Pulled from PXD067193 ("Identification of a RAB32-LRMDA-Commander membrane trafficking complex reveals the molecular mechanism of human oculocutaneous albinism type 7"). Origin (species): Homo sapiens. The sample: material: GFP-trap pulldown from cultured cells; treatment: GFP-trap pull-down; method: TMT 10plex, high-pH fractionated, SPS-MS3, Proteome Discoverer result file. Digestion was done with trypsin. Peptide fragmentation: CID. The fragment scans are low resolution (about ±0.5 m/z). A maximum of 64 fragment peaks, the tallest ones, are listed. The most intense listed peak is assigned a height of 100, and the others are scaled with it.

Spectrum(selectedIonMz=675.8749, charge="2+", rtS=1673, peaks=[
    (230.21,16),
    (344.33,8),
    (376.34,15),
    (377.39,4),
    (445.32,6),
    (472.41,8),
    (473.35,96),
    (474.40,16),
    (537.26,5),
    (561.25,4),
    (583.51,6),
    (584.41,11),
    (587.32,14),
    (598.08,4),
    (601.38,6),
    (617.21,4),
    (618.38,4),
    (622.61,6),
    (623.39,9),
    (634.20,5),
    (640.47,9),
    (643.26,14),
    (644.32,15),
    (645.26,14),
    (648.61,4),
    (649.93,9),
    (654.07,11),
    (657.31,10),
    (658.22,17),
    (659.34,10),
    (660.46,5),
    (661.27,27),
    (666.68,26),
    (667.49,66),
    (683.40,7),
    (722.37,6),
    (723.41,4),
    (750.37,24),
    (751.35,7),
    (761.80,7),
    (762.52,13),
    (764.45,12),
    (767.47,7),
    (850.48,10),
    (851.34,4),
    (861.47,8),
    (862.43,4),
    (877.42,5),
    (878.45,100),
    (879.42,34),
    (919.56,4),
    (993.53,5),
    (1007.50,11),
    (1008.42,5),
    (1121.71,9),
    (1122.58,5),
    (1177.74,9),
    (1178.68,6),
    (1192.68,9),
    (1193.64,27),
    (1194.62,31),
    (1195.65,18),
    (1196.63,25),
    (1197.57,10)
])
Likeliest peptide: [TMT6plex]-NENYQPK[TMT6plex]
Reliability: very high
Precursor error: +0.5 ppm | Intensity explained: 40% | Bond coverage: 5 of 6 | Precursor neutral mass: 1349.735 Da | Order taken from the database: E2-N3
What each peak is: 344.33: b(1), 376.34: y(1), 377.39: y(1) M+1, 445.32: a(2), 473.35: y(2), 474.40: y(2) M+1, 584.41: y(3)-NH3, 587.32: b(3), 601.38: y(3), 722.37: a(4), 750.37: b(4), 751.35: b(4) M+1, 764.45: y(4), 850.48: a(5), 861.47: y(5)-NH3 or b(5)-NH3, 878.45: y(5) or b(5), 1007.50: y(6), 1008.42: y(6) M+1